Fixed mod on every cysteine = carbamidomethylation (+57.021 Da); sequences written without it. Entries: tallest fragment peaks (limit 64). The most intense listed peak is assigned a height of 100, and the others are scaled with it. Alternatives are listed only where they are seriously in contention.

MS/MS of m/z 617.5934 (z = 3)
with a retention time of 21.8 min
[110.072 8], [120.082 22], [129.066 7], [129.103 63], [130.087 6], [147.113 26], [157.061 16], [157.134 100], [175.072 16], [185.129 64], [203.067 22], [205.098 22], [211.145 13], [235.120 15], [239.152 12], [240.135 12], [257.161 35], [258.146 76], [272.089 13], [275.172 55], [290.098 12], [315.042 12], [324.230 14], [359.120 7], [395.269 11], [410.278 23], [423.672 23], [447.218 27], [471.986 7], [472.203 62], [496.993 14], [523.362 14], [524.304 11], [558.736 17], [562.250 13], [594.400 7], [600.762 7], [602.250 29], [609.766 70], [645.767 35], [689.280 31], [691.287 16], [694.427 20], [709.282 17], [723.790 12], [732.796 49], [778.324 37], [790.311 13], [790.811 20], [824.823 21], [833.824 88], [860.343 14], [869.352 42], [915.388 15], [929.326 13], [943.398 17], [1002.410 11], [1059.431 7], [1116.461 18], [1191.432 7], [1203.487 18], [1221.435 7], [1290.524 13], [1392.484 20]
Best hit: LASDSSSSGGSHSEDGDQK [0.99]
Molecular formula: C70H111N23O36
Precursor mass error: +1.2 ppm
Intensity explained: 69%
Cleavages seen: 17 of 18
Order not fixed by the main ion series: G16-D17
Fragment annotation:
147.113  y1
275.172  y2
447.218  y4
562.250  y5
691.287  y6
778.324  y7
915.388  y8
1002.410  y9
1059.431  y10
1116.461  y11
558.736  y11++
1203.487  y12
602.250  y12++
1290.524  y13
645.767  y13++
689.280  y14++
732.796  y15++
790.311  y16++
833.824  y17++
869.352  y18++
185.129  b2
129.103  y1-H2O
130.087  y1-NH3
257.161  y2-H2O
258.146  y2-NH3
723.790  y15-H2O++
824.823  y17-H2O++
860.343  y18-H2O++
157.134  a2
157.061  internal-SS-H2O
175.072  internal-SS
203.067  internal-SD
272.089  internal-SDS-H2O
290.098  internal-SDS
110.072  H immonium
790.811  y16++ 13C

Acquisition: This one is from Homo sapiens. Fragmentation technique: HCD.